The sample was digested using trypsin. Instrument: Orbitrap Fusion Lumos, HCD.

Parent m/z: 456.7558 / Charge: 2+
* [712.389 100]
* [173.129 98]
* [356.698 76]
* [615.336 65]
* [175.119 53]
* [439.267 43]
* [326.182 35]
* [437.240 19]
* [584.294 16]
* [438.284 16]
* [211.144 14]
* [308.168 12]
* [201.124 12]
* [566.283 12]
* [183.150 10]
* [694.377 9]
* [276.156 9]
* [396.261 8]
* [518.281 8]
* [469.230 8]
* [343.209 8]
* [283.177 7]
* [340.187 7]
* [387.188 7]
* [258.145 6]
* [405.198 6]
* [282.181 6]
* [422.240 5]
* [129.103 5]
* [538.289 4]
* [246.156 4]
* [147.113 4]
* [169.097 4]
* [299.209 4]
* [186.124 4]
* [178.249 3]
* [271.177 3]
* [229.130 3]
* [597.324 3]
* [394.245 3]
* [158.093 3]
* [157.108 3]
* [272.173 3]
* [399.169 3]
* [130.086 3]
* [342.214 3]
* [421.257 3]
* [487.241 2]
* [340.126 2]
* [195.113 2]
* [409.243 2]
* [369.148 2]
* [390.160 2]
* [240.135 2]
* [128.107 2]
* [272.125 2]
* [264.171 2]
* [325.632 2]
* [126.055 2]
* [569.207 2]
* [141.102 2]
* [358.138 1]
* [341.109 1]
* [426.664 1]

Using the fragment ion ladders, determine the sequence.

The precursor ion (m/z 456.7558, charge 2+) has a neutral mass of 911.497 Da.

The y series goes from the C-terminus, and its starting value is water plus a proton (19.018):
y1 147.113: +128.095 = K
y2 276.156: +129.043 = E
y3 405.198: +129.042 = E
y4 518.281: +113.083 = L/I
y5 615.336: +97.055 = P
y6 712.389: +97.053 = P
Remaining mass between the last y ion and MH+: 200.12 = a mass that would fit L/I + S, or T + V

That gives [gap 200.12]PPLEEK; these steps do not settle the rest. L = Leu or Ile.

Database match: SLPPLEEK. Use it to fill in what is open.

Gap 200.12 -> SL (200.116)
Whole peptide: calculated 911.496 Da, measured 911.497.

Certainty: 0.99
Identified fragments:
129.103	y1-H2O
130.086	y1-NH3
147.113	y1
173.129	a2
183.150	int(LP-CO)
195.113	int(PP)
201.124	b2
211.144	int(LP)
258.145	y2-H2O
276.156	y2
308.168	y5(2+)
340.187	int(PLE)
356.698	y6(2+)
387.188	y3-H2O
405.198	y3
437.240	int(PPLE)
469.230	int(PLEE)
518.281	y4
566.283	int(PPLEE)
597.324	y5-H2O
615.336	y5
694.377	y6-H2O
712.389	y6